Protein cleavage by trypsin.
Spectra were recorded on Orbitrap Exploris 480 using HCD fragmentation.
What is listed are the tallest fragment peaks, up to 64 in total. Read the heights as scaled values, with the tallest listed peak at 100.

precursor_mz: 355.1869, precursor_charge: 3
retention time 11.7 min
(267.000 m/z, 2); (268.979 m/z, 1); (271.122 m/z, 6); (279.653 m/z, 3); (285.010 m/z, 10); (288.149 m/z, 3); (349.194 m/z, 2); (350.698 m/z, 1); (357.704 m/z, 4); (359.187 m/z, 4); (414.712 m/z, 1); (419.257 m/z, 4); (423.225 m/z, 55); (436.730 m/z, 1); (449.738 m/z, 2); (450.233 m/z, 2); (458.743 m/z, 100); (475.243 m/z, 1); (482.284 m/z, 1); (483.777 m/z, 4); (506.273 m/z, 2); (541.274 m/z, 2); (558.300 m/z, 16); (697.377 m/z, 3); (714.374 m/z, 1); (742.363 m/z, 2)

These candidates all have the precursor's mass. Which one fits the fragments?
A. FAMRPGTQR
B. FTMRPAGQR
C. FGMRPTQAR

A, that is, FAMRPGTQR.

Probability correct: 0.99
Interpreted peaks: y5 558.30, y5^2 279.65, y6^2 357.70, y7^2 423.23, y8^2 458.74, y5-17 541.27, y6-17 697.38, y6-17^2 349.19, y7-17^2 414.71, y8-18^2 449.74, y8-17^2 450.23, internal MR 288.15, internal AMR 359.19